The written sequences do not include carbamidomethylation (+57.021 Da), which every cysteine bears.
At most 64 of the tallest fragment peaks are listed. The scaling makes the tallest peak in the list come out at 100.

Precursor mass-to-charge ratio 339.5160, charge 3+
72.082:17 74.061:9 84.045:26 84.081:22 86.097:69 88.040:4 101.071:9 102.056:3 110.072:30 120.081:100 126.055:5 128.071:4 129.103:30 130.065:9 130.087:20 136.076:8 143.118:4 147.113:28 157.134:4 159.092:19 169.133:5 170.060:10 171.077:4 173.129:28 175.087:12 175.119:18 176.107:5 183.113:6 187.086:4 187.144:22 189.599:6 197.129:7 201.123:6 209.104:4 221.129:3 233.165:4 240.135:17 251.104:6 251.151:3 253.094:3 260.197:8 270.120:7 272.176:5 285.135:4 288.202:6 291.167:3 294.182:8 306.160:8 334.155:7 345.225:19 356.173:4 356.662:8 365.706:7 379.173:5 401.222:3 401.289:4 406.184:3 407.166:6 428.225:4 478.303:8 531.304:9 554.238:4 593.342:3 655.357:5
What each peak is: y1++ at 74.061; Q-NH3 immonium at 84.045; K-NH3 immonium at 84.081; L/I immonium at 86.097; a1 at 101.071; H immonium at 110.072; F immonium at 120.081; y1-H2O at 129.103; y1-NH3 at 130.087; y1 at 147.113; W immonium at 159.092; internal-AH at 209.104; y2 at 260.197; internal-HF at 285.135; internal-FW-CO at 306.160; internal-FW at 334.155; internal-AHF at 356.173; y5++ at 365.706; b6++ at 379.173; y6++ at 401.222; b4-H2O at 406.184; b4-NH3 at 407.166; b5-NH3 at 554.238; y4 at 593.342
Peptide: QSAHFWIK - confident
Modifications: none; Elemental formula: C49H69N13O11; Calculated mass: 1015.5240 Da; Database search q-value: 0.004; Protein: Suppressor of Ty 6 homolog (emb-5, P34703); Precursor neutral mass: 1015.526 Da; Stretches of unproven order: Q1-S2, F5-W6

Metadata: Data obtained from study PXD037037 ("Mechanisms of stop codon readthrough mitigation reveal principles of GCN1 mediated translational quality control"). Species in the dataset: Caenorhabditis elegans and Homo sapiens. Proteins were digested with trypsin. Run on Q Exactive HF, fragmented with HCD.